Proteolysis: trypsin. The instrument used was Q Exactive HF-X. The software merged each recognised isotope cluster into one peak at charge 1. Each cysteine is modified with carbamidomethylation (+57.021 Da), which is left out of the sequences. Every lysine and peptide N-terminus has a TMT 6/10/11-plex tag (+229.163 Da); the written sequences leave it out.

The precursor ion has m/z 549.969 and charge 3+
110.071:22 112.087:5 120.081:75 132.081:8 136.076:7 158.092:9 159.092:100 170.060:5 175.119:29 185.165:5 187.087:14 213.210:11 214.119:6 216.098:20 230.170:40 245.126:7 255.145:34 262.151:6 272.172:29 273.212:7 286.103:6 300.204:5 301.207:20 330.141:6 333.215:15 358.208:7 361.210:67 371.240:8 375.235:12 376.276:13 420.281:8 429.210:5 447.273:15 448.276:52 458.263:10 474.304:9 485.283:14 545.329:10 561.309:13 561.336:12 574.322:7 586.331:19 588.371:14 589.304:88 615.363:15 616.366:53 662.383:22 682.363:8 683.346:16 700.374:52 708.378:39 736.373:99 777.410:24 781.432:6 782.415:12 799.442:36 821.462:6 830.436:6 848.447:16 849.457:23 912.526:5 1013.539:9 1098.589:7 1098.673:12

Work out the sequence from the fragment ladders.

At charge 3+, a precursor m/z of 549.969 gives a neutral mass of 1646.885 Da.

The y-ion series, read from the C-terminus, with a start of 19.018 (water plus a proton):
y1 175.119: +156.101 = R
y2 272.172: +97.053 = P
y3 371.240: +99.068 = V
y4 485.283: +114.043 = N
y5 586.331: +101.048 = T
y6 700.374: +114.043 = N
y7 799.442: +99.068 = V
y8 912.526: +113.084 = L/I
From the last y ion up to MH+: 735.37 = an unresolved gap

Beginning at a proton (1.007), read the b ions from the N-terminus:
b1 361.210: +360.203 = M with the terminal +229.16
b2 458.263: +97.053 = P
b3 589.304: +131.041 = M
b4 736.373: +147.069 = F
b5 849.457: +113.084 = L/I

Peptide: MPMFIVNTNVPR | calculated mass: 1646.884 Da. Telling L from I takes more than these masses.

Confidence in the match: 99%
Peak labels:
y1 175.119
y2 272.172
y3 371.240
y4 485.283
y5 586.331
y6 700.374
y7 799.442
y8 912.526
b1 361.210
b2 458.263
b3 589.304
b4 736.373
b5 849.457
y1-17 158.092
y2-17 255.145
y6-18 682.363
y6-17 683.346
y7-18 781.432
y7-17 782.415
a1 333.215
a3 561.309
a4 708.378
a5 821.462
internal-VN 214.119
internal-NT 216.098
internal-NTN 330.141
internal-VNTN 429.210
imm(R-17) 112.087
imm(F) 120.081
whole tag 230.170